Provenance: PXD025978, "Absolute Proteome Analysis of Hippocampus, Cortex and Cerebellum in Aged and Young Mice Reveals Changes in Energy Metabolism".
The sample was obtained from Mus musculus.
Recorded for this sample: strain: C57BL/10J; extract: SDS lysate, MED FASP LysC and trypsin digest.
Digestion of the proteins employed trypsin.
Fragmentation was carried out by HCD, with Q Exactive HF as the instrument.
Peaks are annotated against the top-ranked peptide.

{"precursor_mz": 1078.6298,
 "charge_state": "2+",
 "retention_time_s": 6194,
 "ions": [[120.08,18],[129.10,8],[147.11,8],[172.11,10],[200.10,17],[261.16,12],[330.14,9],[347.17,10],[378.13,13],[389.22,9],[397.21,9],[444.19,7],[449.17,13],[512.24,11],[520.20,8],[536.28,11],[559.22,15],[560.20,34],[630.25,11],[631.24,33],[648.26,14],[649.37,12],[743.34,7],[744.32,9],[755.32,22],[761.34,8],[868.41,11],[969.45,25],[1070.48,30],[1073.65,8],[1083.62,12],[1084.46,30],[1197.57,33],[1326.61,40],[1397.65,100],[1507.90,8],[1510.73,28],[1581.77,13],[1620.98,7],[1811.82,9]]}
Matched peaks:
147.11 y1
261.16 y3
389.22 y4
536.28 y5
649.37 y6
1073.65 y10
1083.62 b10
1507.90 b14
1620.98 b15
129.10 y1-H2O
120.08 immonium F
Candidates, best first:
  VSTSPLTRQLPTLILFQGGK 90%
Formula: C98H166N26O28; Calculated mass: 2155.2365 Da; Precursor error: +4.0 ppm; Explained intensity: 16%; Bonds covered: 6 of 19; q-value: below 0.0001; Protein match: Thioredoxin-related transmembrane protein 2 (Tmx2, Q9D710); Residues: 208-227; Protein's organism: Mus musculus
Looks chimeric with: QAFDDAIAELDTLNEDSYK [z=2] - b2 200.10, b3 347.17, y3 397.21, y4 512.24, b6 648.26, y6 755.32, y7 868.41, y8 969.45, y10 1197.57, y11 1326.61, y12 1397.65, y13 1510.73, y14 1581.77, y16 1811.82